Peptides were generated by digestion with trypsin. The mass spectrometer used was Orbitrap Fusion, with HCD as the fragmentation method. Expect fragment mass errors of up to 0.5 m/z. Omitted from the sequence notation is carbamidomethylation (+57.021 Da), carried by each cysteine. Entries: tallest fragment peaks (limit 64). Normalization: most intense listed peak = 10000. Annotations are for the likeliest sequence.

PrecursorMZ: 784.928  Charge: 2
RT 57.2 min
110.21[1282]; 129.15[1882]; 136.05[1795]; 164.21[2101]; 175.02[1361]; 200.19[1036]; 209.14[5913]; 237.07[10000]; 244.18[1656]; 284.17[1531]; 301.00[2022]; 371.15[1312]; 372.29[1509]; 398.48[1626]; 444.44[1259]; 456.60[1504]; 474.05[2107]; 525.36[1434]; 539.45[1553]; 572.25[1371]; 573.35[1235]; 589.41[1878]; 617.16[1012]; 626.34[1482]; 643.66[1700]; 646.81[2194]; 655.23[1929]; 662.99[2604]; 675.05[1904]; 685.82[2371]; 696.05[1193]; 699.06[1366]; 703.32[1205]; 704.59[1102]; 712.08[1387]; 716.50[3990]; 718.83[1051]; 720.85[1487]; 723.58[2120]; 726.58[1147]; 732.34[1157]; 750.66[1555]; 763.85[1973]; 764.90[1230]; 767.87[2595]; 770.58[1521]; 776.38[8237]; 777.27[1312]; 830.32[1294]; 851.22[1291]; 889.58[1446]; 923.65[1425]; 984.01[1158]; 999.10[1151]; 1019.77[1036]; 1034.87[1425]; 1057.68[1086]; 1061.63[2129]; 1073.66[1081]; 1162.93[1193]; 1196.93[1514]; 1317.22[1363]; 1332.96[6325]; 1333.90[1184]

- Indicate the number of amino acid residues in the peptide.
  The peptide is 14 residues long.

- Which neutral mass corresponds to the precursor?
  That works out to 1567.841 Da: (m/z − 1.00728) × 2.

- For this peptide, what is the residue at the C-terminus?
  Lysine (K).

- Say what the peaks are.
  889.58 is y7 | 1332.96 is y12 | 716.50 is y13^2 | 237.07 is b2 | 129.15 is y1-H2O | 209.14 is a2 | 776.38 is precursor-H2O^2 | 1333.90 is y12+i

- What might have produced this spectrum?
  1. HVGSIADKIIQEMK, good

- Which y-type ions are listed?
  y7, y12 and y13.